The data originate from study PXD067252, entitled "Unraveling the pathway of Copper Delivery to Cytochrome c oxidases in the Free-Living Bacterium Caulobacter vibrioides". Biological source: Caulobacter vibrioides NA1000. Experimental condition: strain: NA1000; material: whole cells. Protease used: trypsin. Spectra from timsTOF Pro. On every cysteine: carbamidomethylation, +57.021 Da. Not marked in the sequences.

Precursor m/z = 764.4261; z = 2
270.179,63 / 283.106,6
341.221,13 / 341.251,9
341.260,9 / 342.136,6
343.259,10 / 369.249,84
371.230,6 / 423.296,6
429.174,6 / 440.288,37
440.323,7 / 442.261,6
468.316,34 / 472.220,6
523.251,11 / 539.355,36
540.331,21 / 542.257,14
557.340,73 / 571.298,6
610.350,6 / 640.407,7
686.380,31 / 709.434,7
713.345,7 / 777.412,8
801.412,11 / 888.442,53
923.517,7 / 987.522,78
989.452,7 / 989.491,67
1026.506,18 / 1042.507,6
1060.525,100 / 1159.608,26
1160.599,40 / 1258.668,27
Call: AVVVVATSDEPALTR (secure, 99%)
Modifications: none
Monoisotopic mass: 1526.8304 Da
Share of listed intensity explained: 66%
Bond coverage: 8 of 14
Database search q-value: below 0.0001
Protein's organism: Caulobacter vibrioides
Residues whose order the peaks leave open: A1-V3, P11-R15
Identified fragments: y5 = 557.340 | y6 = 686.380 | y7 = 801.412 | y8 = 888.442 | y9 = 989.491 | y10 = 1060.525 | y11 = 1159.608 | y12 = 1258.668 | b3 = 270.179 | b4 = 369.249 | b5 = 468.316 | b6 = 539.355 | b7 = 640.407 | y10-H2O = 1042.507 | y11-H2O^2 = 571.298 | b8-H2O = 709.434 | a5 = 440.323 | int(VVAT) = 371.230